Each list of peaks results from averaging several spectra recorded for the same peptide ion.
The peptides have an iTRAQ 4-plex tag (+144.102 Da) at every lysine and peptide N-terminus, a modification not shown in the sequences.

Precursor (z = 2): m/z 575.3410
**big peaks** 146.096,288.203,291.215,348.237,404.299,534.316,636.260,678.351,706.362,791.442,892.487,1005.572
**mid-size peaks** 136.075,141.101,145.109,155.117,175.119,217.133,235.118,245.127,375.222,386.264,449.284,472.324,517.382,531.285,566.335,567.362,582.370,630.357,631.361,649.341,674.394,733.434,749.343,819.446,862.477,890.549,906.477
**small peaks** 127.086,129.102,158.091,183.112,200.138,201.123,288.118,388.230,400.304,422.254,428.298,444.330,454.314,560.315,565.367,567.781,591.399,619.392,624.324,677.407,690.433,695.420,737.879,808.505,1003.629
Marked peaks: 175.12 -> y1 +R, 288.20 -> y2 +L, 531.29 -> y4 +NE, 678.35 -> y5 +F, 791.44 -> y6 +L, 892.49 -> y7 +T, 472.32 -> b3 +ITL, 619.39 -> b4 +F, 733.43 -> b5 +N, 862.48 -> b6 +E, 158.09 -> y1-NH3, 454.31 -> b3-H2O, 444.33 -> a3, 591.40 -> a4, 566.34 -> p-H2O^2, 145.11 -> intact tag
Putative peptide: ITLFNELR [very strong, 99%]
Chemical formula: C50[13C]3H88N13[15N]O14; Monoisotopic mass: 1148.6675 Da; Backbone bonds with an ion: 7 of 7

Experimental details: Taxonomy: Plasmodium falciparum. Fragmentation | HCD.